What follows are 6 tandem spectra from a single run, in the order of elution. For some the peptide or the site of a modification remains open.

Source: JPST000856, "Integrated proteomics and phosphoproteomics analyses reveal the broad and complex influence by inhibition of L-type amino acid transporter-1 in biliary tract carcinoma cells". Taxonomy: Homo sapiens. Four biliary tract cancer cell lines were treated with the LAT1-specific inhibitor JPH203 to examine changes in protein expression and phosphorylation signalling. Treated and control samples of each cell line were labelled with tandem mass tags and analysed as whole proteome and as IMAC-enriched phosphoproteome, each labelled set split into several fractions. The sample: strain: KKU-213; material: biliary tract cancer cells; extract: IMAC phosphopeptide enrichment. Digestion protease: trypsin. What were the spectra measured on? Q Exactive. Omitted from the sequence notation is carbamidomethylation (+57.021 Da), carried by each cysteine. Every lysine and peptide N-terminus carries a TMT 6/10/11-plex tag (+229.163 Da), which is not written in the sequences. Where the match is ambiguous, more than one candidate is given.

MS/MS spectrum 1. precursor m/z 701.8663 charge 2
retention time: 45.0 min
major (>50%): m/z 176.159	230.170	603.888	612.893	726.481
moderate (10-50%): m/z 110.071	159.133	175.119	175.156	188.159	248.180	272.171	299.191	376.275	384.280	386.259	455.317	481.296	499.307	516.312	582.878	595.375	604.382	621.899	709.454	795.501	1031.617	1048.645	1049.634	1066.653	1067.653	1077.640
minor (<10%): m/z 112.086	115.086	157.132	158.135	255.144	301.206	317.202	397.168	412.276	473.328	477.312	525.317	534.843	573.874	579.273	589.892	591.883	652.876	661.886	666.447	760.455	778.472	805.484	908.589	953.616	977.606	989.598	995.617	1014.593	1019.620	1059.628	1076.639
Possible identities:
* S(ph)S(ph)LRPPK, probability 50%
* S(ph)S(ph)LPRPK, probability 5%
* something unlisted, probability 45%
Two adjacent residues could be the other way round.
Annotated peaks for the leading candidate: {"imm R-NH3": 112.086, "tag ion": 230.170, "y1": 376.275, "b1": 397.168, "y2-H2O": 455.317, "y2": 473.328, "b3-H3PO4": 579.273, "precursor-H3PO4++": 652.876, "y4-NH3": 709.454, "y4": 726.481, "y6-H3PO4": 908.589}

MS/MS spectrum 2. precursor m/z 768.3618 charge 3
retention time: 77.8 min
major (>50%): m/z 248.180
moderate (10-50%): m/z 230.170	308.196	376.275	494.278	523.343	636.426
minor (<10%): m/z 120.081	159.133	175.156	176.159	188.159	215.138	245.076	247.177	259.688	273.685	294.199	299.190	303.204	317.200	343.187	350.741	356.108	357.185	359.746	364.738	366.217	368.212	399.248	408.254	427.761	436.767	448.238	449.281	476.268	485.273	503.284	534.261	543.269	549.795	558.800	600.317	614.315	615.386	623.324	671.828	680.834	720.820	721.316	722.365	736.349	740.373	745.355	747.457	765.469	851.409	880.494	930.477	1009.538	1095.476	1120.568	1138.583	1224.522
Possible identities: no peptide assigned

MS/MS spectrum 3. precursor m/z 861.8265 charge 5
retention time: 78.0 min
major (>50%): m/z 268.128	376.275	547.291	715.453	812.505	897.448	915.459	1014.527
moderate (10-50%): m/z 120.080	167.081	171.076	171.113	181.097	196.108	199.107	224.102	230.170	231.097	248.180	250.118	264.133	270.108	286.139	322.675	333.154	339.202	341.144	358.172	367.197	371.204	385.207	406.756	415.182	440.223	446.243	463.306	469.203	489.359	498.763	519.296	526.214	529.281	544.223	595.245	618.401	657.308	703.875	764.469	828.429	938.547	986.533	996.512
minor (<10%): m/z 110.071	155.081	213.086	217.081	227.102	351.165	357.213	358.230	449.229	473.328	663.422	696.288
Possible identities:
* TDTPPSSVPTSVISTPSTEEIQSETPGDAQGS(ph)PPELK, probability 90%
Modifications: phosphorylation on S32
Backbone bonds with an ion: 10 of 36
Protein: Chromatin assembly factor 1 subunit B (CHAF1B, Q13112)
Position in protein: 507-543
Annotated peaks: {"PG internal": 155.081, "TP-CO internal": 171.113, "TP-H2O internal": 181.097, "TP internal": 199.107, "TE-H2O internal": 213.086, "DT internal": 217.081, "PE internal": 227.102, "tag ion": 230.170, "TE internal": 231.097, "PTS-H2O internal": 268.128, "PGD internal": 270.108, "PTS internal": 286.139, "PGDA internal": 341.144, "y4++": 358.230, "y1": 376.275, "SVPT internal": 385.207, "y5++": 406.756, "PSTE internal": 415.182, "b2": 446.243, "PGDAQ internal": 469.203, "y2": 489.359, "a3": 519.296, "b3-H2O": 529.281, "PSTEE internal": 544.223, "b3": 547.291, "y3": 618.401, "PSTEEI internal": 657.308, "y12-H3PO4++": 703.875, "y4": 715.453, "y5": 812.505, "b6": 828.429, "b7-H2O": 897.448, "b7": 915.459, "y7-H3PO4": 938.547, "a8": 986.533, "b8-H2O": 996.512, "b8": 1014.527}

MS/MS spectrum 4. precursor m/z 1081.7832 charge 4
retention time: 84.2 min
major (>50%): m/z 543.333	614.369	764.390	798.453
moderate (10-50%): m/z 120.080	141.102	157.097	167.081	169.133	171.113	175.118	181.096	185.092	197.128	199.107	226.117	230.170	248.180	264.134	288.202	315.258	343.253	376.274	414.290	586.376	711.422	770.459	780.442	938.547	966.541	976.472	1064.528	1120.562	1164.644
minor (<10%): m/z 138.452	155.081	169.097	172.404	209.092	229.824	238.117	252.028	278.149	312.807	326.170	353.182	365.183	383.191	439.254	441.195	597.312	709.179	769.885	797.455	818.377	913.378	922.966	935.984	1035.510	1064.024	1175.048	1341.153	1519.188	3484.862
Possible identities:
* LAEAPSPAPTPSPTPVEDLGPQTSTSPGRLS(ph)PDFAEELR, probability 50%
* LAEAPSPAPTPSPTPVEDLGPQTSTS(ph)PGRLSPDFAEELR, probability 20%
* LAEAPSPAPTPSPTPVEDLGPQTS(ph)TSPGRLSPDFAEELR, probability 5%
* LAEAPSPAPTPSPTPVEDLGPQT(ph)STSPGRLSPDFAEELR, probability 5%
* something unlisted, probability 20%
The peaks do not settle the modification site.
Annotated peaks for the leading candidate: {"imm F": 120.080, "AP-CO internal": 141.102, "GP internal": 155.081, "PS-CO internal": 157.097, "PS-H2O internal": 167.081, "AP internal": 169.097, "PV-CO internal": 169.133, "LG internal": 171.113, "y1": 175.118, "PT-H2O internal": 181.096, "PS internal": 185.092, "PV internal": 197.128, "PT internal": 199.107, "PQ internal": 226.117, "tag ion": 230.170, "y2": 288.202, "a1": 315.258, "PVE internal": 326.170, "b1": 343.253, "APSP internal": 353.182, "PTPS internal": 383.191, "b2": 414.290, "PVED internal": 441.195, "b3": 543.333, "a4": 586.376, "b4": 614.369, "b5": 711.422, "y6": 764.390, "a6": 770.459, "b6-H2O": 780.442, "b6": 798.453, "y22+++": 818.377, "y17-H3PO4++": 922.966, "a8": 938.547, "b8": 966.541, "y8": 976.472, "y19-H3PO4++": 1035.510, "y20-H3PO4++": 1064.024, "y20-H3PO4++ isotope": 1064.528, "y21-H3PO4++": 1120.562, "b10": 1164.644}

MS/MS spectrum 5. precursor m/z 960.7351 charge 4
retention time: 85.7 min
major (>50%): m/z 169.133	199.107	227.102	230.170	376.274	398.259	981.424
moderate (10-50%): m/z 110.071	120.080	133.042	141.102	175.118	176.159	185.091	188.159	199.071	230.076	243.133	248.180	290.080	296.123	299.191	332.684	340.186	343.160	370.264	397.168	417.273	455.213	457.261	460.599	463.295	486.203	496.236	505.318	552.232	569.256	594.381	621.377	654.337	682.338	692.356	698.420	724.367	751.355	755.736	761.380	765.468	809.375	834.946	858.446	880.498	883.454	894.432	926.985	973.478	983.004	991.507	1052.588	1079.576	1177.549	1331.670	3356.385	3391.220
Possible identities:
* S(ph)VPVCEPVPEIDNIEPSSNKDDDFLEK, probability 90%
Modifications: phosphorylation on S1
Backbone bonds with an ion: 12 of 26
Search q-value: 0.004
Protein: Activating transcription factor 7-interacting protein 1 (ATF7IP, Q6VMQ6)
Position in protein: 293-319
Annotated peaks: {"imm F": 120.080, "imm C(cam)": 133.042, "tag ion": 230.170, "PEI internal": 340.186, "IDN internal": 343.160, "y1": 376.274, "b1": 397.168, "b2-H3PO4": 398.259, "PEID internal": 455.213, "PVCE internal": 486.203, "b2": 496.236, "y2": 505.318, "PEIDN internal": 569.256, "b4-H3PO4": 594.381, "PEIDNI internal": 682.338, "b4": 692.356, "y4": 765.468, "y10++": 834.946, "PSSNKD internal": 858.446, "y5": 880.498, "b6-H3PO4": 883.454, "y12++": 926.985, "b6": 981.424, "y13++": 991.507, "b8-H3PO4": 1079.576, "b8": 1177.549}

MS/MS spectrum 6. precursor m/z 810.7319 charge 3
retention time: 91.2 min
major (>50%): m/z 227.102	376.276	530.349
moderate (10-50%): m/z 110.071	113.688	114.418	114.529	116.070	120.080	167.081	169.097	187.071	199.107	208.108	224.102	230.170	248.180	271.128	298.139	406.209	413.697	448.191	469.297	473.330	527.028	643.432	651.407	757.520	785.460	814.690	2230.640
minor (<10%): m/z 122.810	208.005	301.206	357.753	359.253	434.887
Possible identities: unknown